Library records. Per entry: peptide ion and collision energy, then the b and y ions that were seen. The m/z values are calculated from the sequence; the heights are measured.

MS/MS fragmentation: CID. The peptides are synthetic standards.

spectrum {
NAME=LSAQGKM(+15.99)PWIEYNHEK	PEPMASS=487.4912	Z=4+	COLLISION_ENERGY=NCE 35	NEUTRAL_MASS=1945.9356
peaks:
138.410, 4 (y3³⁺)
147.113, 26 (y1)
201.123, 329 (b2)
207.111, 12 (y3²⁺)
264.132, 6 (y4²⁺)
272.160, 17 (b3)
276.155, 55 (y2)
293.171, 18 (b6²⁺)
311.487, 16 (y7³⁺)
345.664, 195 (y5²⁺)
366.689, 159 (b7²⁺)
400.219, 128 (b4)
405.865, 217 (y9³⁺)
410.185, 116 (y6²⁺)
413.214, 77 (y3)
415.215, 22 (b8²⁺)
457.241, 100 (b5)
466.727, 441 (y7²⁺)
497.575, 33 (y11³⁺)
508.255, 178 (b9²⁺)
516.582, 836 (y12³⁺)
527.257, 82 (y4)
557.936, 59 (b14³⁺)
559.268, 749 (y13³⁺)
559.767, 749 (y8²⁺)
564.797, 85 (b10²⁺)
585.336, 303 (b6)
600.951, 119 (b15³⁺)
608.293, 999 (y9²⁺)
629.318, 90 (b11²⁺)
681.811, 101 (y10²⁺)
690.321, 245 (y5)
710.850, 20 (b12²⁺)
732.371, 68 (b7)
745.858, 19 (y11²⁺)
774.369, 507 (y12²⁺)
819.363, 351 (y6)
829.424, 72 (b8)
836.401, 13 (b14²⁺)
838.398, 52 (y13²⁺)
873.917, 15 (y14²⁺)
932.447, 140 (y7)
1015.503, 2 (b9)
1118.526, 1 (y8)
1128.587, 1 (b10)
1215.579, 4 (y9)
}

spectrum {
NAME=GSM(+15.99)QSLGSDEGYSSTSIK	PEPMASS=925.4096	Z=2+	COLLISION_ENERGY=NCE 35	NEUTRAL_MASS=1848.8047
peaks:
260.197, 4 (y2)
292.096, 6 (b3)
347.229, 32 (y3)
420.155, 43 (b4)
448.277, 47 (y4)
507.187, 56 (b5)
535.309, 85 (y5)
587.267, 3 (y11²⁺)
620.271, 145 (b6)
622.341, 348 (y6)
672.320, 4 (y13²⁺)
677.292, 52 (b7)
715.836, 2 (y14²⁺)
764.324, 44 (b8)
779.865, 20 (y15²⁺)
785.404, 68 (y7)
842.425, 220 (y8)
853.383, 95 (y16²⁺)
879.351, 76 (b9)
971.468, 175 (y9)
1008.394, 54 (b10)
1065.415, 24 (b11)
1086.495, 184 (y10)
1173.527, 229 (y11)
1228.479, 110 (b12)
1230.548, 999 (y12)
1315.511, 45 (b13)
1343.633, 229 (y13)
1402.543, 19 (b14)
1430.665, 165 (y14)
1503.590, 33 (b15)
1558.723, 38 (y15)
1590.622, 10 (b16)
1703.707, 37 (b17)
}

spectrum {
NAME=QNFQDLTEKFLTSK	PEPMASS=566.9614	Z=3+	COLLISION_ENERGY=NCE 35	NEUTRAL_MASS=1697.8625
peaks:
168.100, 1 (y3²⁺)
224.642, 7 (y4²⁺)
234.145, 41 (y2)
243.109, 38 (b2)
298.176, 16 (y5²⁺)
335.193, 91 (y3)
362.224, 98 (y6²⁺)
390.177, 51 (b3)
426.745, 78 (y7²⁺)
448.277, 116 (y4)
477.269, 596 (y8²⁺)
533.811, 999 (y9²⁺)
552.770, 57 (b9²⁺)
591.324, 841 (y10²⁺)
595.345, 217 (y5)
626.304, 11 (b10²⁺)
633.263, 65 (b5)
655.354, 810 (y11²⁺)
723.440, 96 (y6)
728.888, 970 (y12²⁺)
733.370, 30 (b12²⁺)
746.347, 16 (b6)
776.886, 106 (b13²⁺)
785.909, 110 (y13²⁺)
847.394, 7 (b7)
852.483, 70 (y7)
953.530, 50 (y8)
976.437, 8 (b8)
1066.614, 3 (y9)
1181.641, 4 (y10)
}